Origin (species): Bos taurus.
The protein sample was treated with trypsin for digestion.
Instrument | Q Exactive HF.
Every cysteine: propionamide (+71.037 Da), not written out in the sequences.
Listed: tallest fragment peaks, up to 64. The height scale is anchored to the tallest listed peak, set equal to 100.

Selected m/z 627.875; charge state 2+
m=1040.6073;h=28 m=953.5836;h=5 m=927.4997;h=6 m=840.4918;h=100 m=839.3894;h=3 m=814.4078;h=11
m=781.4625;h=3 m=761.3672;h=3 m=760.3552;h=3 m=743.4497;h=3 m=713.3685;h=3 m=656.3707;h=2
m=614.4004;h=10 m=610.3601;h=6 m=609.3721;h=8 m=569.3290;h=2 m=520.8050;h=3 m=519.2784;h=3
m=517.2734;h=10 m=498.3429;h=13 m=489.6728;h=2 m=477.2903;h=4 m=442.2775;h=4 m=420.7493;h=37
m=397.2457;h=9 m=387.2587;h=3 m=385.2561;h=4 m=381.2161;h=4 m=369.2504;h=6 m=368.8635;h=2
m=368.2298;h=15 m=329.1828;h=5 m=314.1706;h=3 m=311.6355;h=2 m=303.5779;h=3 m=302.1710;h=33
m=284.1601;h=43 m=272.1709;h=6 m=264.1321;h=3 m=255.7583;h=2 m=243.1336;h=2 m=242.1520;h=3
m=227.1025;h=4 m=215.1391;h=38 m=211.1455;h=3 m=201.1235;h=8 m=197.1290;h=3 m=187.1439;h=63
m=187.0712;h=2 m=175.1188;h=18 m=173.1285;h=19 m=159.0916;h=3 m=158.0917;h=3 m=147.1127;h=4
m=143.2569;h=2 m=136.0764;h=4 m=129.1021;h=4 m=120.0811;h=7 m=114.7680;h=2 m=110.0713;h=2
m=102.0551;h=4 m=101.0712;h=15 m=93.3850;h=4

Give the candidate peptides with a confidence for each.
{"TISIPETLKPR": 0.98}

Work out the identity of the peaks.
840.4918 (y7+), 187.1439 (a2+), 284.1601 (b3-H2O+), 215.1391 (b2+), 420.7493 (y7++), 302.1710 (b3+), 1040.6073 (y9+), 173.1285 (internal IS-CO), 175.1188 (y1+), 614.4004 (y5+), 397.2457 (b4-H2O+), 201.1235 (internal IS), 272.1709 (y2+), 953.5836 (y8+), 477.2903 (y8++), 102.0551 (imm. E), 227.1025 (internal PE), 520.8050 (y9++), 197.1290 (b2-H2O+), 211.1455 (internal IP), 158.0917 (y1-NH3+), 569.3290 (internal PETLK)

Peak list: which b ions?
b2 and b3.